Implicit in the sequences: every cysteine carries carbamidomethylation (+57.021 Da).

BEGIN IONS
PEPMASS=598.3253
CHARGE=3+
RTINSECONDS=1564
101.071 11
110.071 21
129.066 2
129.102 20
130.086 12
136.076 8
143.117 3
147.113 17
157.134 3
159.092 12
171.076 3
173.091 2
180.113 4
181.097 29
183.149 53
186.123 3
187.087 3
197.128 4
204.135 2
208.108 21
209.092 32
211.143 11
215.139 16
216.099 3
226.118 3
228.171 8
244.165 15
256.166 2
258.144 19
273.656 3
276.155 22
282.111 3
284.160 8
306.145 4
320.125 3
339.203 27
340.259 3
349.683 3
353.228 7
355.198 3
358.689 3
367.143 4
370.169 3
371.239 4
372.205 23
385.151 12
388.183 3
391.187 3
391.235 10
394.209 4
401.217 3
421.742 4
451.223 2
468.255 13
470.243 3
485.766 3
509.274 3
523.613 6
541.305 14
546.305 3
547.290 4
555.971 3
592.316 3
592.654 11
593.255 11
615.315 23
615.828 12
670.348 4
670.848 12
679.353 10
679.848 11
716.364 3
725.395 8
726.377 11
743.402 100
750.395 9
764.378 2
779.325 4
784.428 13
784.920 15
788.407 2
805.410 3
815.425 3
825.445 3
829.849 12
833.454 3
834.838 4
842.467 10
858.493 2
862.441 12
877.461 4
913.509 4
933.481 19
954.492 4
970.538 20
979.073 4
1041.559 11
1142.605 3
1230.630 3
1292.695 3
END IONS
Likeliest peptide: QPPIQSTAGAVPVRN(deam)EK [near certain]
Modified residues: deamidation on N15; Formula: C77H129N23O26; Mass error: +3.4 ppm; Explained intensity: 63%; Taxon: Homo sapiens; Precursor neutral mass: 1791.954 Da; Residues whose order the peaks leave open: Q1-P2, P3-I4, Q5-S6, P12-V13
Labelled peaks:
m/z 147.11: y1
m/z 276.16: y2
m/z 391.19: y3
m/z 547.29: y4
m/z 743.40: y6
m/z 372.21: y6++
m/z 842.47: y7
m/z 421.74: y7++
m/z 913.51: y8
m/z 970.54: y9
m/z 485.77: y9++
m/z 1041.56: y10
m/z 1142.61: y11
m/z 679.35: y13++
m/z 784.43: y15++
m/z 226.12: b2
m/z 129.10: y1-H2O
m/z 130.09: y1-NH3
m/z 258.14: y2-H2O
m/z 187.09: y3-H2O++
m/z 725.40: y6-H2O
m/z 726.38: y6-NH3
m/z 825.45: y7-NH3
m/z 670.35: y13-H2O++
m/z 670.85: y13-NH3++
m/z 208.11: b2-H2O
m/z 209.09: b2-NH3
m/z 306.15: b3-NH3
m/z 546.31: b5-H2O
m/z 805.41: b8-H2O
m/z 862.44: b9-H2O
m/z 933.48: b10-H2O
m/z 750.40: b15-H2O++
m/z 815.43: b16-NH3++
m/z 101.07: a1
m/z 592.32: precursor-H2O+++
m/z 592.65: precursor-NH3+++
m/z 129.07: int(AG)
m/z 173.09: int(TA)
m/z 183.15: int(PI-CO)
m/z 197.13: int(VP)
m/z 211.14: int(PI)
m/z 216.10: int(QS)
m/z 339.20: int(PIQ)
m/z 353.23: int(PVR)
m/z 388.18: int(QSTA)
m/z 468.26: int(PVRN(deam))

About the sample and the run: Organism of origin: Homo sapiens. Experimental condition: method: Q Exactive, LC-MS/MS. Protein cleavage by trypsin. Fragmented using HCD.